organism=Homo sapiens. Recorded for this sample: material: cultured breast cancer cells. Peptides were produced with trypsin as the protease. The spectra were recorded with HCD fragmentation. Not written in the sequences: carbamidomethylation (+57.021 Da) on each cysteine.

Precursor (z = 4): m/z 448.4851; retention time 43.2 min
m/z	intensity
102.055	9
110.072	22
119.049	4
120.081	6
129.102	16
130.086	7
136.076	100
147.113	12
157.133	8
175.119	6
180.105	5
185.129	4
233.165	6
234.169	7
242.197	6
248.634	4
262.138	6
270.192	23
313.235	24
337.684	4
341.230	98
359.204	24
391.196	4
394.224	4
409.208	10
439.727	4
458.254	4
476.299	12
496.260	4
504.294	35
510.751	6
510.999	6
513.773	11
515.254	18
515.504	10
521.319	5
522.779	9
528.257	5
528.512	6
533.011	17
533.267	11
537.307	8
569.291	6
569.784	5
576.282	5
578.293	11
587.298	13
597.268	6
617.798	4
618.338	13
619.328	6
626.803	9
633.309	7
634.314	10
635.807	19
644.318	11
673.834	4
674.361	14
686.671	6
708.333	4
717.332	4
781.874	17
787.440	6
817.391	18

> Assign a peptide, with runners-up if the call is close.
RLAYNEEQIHKFDK
Estimated confidence: 99%

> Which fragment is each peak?
147.113: y1, 262.138: y2, 409.208: y3, 537.307: y4, 674.361: y5, 337.684: y5++, 787.440: y6, 394.224: y6++, 458.254: y7++, 522.779: y8++, 587.298: y9++, 644.318: y10++, 270.192: b2, 341.230: b3, 504.294: b4, 618.338: b5, 129.102: y1-H2O, 130.086: y1-NH3, 391.196: y3-H2O, 513.773: y8-H2O++, 578.293: y9-H2O++, 635.807: y10-NH3++, 717.332: y11-NH3++, 242.197: a2, 313.235: a3, 476.299: a4, 157.133: internal LA-CO, 185.129: internal LA, 528.257: internal HKFD, 102.055: imm. E, 110.072: imm. H, 120.081: imm. F, 136.076: imm. Y

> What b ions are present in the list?
b2, b3, b4 and b5.

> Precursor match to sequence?
Compared with the calculated m/z (448.4851), the error amounts to +0.1 ppm.

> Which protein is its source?
Serine/threonine-protein kinase TBK1 (TBK1, Q9UHD2), residues 574 to 587.